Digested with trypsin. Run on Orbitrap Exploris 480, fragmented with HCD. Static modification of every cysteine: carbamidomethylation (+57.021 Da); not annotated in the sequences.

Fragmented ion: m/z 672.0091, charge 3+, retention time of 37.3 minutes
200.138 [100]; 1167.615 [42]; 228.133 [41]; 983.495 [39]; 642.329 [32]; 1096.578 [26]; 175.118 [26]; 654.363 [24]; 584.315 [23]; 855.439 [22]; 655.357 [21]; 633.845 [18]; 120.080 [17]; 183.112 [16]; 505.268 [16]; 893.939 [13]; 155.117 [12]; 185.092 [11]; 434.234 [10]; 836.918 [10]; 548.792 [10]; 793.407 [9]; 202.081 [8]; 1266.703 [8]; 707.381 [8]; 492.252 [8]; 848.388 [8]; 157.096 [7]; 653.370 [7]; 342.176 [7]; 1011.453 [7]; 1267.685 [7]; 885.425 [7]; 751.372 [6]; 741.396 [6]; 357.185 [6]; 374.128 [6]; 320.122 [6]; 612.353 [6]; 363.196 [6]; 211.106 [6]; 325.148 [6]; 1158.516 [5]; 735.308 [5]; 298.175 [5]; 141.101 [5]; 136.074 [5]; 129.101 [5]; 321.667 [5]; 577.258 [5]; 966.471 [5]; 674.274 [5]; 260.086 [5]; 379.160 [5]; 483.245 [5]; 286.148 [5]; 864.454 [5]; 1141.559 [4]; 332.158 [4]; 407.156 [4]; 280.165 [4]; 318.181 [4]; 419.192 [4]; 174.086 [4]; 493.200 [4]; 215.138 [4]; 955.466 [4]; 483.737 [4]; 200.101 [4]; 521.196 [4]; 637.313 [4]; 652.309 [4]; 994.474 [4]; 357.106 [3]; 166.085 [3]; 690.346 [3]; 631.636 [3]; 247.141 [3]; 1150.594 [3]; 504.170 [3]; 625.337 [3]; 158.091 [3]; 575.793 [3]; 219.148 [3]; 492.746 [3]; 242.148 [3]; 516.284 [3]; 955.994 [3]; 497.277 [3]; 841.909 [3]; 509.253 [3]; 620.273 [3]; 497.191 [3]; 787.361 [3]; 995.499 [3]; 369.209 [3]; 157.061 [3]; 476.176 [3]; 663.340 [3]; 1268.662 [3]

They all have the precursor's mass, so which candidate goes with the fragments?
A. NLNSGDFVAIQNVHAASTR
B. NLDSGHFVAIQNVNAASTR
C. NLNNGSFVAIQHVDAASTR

A, sequence NLNSGDFVAIQNVHAASTR. Ion matches (b and y): 21 for A, 6 for B and 10 for C.

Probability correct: 0.99
Annotated peaks: 200.138 -> a2; 1167.615 -> y11; 228.133 -> b2; 983.495 -> y9; 642.329 -> y6; 1096.578 -> y10; 175.118 -> y1; 584.315 -> y11++; 855.439 -> y8; 633.845 -> y12++; 120.080 -> immonium F; 505.268 -> y5; 893.939 -> y17++; 434.234 -> y4; 836.918 -> y16++; 548.792 -> y10++; 793.407 -> y15++; 202.081 -> internal NS; 707.381 -> y13++; 492.252 -> y9++; 342.176 -> b3; 885.425 -> y17-NH3++; 741.396 -> y7; 374.128 -> internal NSGD; 320.122 -> internal GDF; 363.196 -> y3; 211.106 -> b2-NH3; 325.148 -> b3-NH3; 321.667 -> y6++; 966.471 -> y9-NH3; 260.086 -> internal SGD; 483.245 -> y9-H2O++; 1141.559 -> b11-H2O; 407.156 -> internal SGDF; 318.181 -> internal FVA; 419.192 -> internal GDFV; 174.086 -> internal NS-CO; 483.737 -> y9-NH3++; 247.141 -> internal FV; 1150.594 -> y11-NH3; 625.337 -> y12-NH3++; 158.091 -> y1-NH3; 575.793 -> y11-NH3++; 219.148 -> internal FV-CO; 242.148 -> internal IQ